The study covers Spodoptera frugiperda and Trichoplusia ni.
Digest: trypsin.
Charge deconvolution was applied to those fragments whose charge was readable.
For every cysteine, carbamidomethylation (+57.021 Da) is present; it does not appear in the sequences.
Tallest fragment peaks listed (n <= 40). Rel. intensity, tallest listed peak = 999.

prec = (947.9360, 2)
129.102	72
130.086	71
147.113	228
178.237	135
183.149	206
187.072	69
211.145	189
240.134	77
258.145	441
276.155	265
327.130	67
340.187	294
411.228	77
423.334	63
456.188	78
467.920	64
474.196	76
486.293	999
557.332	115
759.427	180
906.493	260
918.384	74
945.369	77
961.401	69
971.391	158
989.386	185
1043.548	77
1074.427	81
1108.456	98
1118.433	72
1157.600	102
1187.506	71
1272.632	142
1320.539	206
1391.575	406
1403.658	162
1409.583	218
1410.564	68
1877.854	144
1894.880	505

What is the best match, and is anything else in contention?
EGASFMDNHFTTAPLEK, probability 0.99

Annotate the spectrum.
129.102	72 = y1-18
130.086	71 = y1-17
147.113	228 = y1
178.237	135 = ?
183.149	206 = int PL-28
187.072	69 = b2
211.145	189 = int PL
240.134	77 = ?
258.145	441 = y2-18
276.155	265 = y2
327.130	67 = b4-18
340.187	294 = int PLE
411.228	77 = ?
423.334	63 = ?
456.188	78 = ?
467.920	64 = ?
474.196	76 = b5-18
486.293	999 = y4
557.332	115 = y5
759.427	180 = y7
906.493	260 = y8
918.384	74 = ?
945.369	77 = ?
961.401	69 = ?
971.391	158 = ?
989.386	185 = b9
1043.548	77 = y9
1074.427	81 = ?
1108.456	98 = ?
1118.433	72 = b10-18
1157.600	102 = y10
1187.506	71 = ?
1272.632	142 = y11
1320.539	206 = b12-18
1391.575	406 = b13-18
1403.658	162 = y12
1409.583	218 = b13
1410.564	68 = ?
1877.854	144 = ?
1894.880	505 = ?

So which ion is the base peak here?
The signal at m/z 486.293 corresponds to y4, namely the last 4 residues (PLEK), charge 1+.

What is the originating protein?
Glucose-6-phosphate isomerase (LOC113494316, A0A7E5VJE9, Trichoplusia ni), residues 301 to 317; number of other genes with the same peptide: 1.